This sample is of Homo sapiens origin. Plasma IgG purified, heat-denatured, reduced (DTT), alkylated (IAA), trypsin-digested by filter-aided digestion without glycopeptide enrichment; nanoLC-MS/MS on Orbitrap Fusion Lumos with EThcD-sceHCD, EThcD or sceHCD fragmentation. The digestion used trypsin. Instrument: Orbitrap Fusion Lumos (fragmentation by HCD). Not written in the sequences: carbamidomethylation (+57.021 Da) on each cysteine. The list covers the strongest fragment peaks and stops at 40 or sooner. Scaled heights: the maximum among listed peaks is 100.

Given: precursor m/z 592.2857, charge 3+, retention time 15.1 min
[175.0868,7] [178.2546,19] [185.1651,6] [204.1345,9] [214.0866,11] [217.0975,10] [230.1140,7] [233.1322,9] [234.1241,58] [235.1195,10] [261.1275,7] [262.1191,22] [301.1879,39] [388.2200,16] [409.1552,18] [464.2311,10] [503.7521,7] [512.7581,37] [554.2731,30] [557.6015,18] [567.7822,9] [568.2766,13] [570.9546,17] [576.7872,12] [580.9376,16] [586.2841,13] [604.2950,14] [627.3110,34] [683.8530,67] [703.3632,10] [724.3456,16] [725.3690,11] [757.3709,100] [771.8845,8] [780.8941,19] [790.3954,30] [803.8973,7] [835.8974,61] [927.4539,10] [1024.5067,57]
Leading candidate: NFM(ox)LTQPHSVSESPGK (firm)
Mods: oxidation on M3
Elemental formula: C76H119N21O26S
Theoretical neutral mass: 1773.8356 Da
Precursor mass error: -0.2 ppm
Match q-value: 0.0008
Protein match: Immunoglobulin lambda variable 6-57 (IGLV6-57, P01721)
Taxon: Homo sapiens
Observed mass: 1773.835 Da
Order not shown by the fragments: S11-E12, G15-K16
Interpreted peaks: y2 (204.1345), internal TQ (230.1140), internal M(ox)L-CO (233.1322), a2 (234.1241), internal PH (235.1195), internal M(ox)L (261.1275), b2 (262.1191), y3 (301.1879), y4 (388.2200), b3 (409.1552), y9++ (464.2311), y10-H2O++ (503.7521), y10++ (512.7581), y15+++ (554.2731), y11-H2O++ (567.7822), y11-NH3++ (568.2766), precursor-CH4SO+++ (570.9546), y11++ (576.7872), b10++ (586.2841), y6 (604.2950), y12++ (627.3110), y13++ (683.8530), y7 (703.3632), y14-CH4SO++ (725.3690), y14++ (757.3709), y8 (790.3954), y9 (927.4539), y10 (1024.5067)